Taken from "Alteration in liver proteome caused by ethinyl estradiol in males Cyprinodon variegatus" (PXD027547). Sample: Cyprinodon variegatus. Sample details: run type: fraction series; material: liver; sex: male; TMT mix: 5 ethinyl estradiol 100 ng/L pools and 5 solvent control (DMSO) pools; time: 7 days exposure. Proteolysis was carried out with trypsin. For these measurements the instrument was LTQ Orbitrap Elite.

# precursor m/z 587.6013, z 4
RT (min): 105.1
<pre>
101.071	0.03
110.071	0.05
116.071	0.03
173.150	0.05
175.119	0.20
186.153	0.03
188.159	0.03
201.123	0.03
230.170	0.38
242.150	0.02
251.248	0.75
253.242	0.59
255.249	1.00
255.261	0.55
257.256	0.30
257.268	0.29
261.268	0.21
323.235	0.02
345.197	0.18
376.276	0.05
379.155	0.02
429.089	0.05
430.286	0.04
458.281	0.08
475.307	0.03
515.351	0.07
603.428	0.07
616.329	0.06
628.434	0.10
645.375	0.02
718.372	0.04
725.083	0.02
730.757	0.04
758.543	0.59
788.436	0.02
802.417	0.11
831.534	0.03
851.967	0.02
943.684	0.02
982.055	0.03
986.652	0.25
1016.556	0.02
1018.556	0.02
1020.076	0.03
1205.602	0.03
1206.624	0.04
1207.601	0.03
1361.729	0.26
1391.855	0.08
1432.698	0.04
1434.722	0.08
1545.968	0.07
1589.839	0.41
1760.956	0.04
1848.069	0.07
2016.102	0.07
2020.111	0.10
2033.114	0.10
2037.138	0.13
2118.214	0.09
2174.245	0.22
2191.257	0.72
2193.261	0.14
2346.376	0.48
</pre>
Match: (tmt)-DLQTDK(tmt)SDIDILK(tmt)R
Assignment confidence: 99%
Chemical formula: C94[13C]12H182N23[15N]3O32
Calculated monoisotopic mass: 2346.3727 Da
Bond coverage: 7 of 13
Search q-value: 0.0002
Source protein: Peroxisomal sarcosine oxidase (A0A3Q2CPC8)
Taxon: Cyprinodon variegatus
Residues whose order the peaks leave open: Q3-D5, K6-D8, I9-D10, L12-K13
Peak assignments: imm(Q) at 101.071, y1 at 175.119, intact tag at 230.170, y3^2 at 323.235, b1 at 345.197, a2 at 430.286, b2 at 458.281, y2-NH3 at 515.351, y3-NH3 at 628.434, y4 at 758.543, b5 at 802.417, b11^2 at 851.967, y6 at 986.652, b8 at 1361.729, y9 at 1545.968, b10 at 1589.839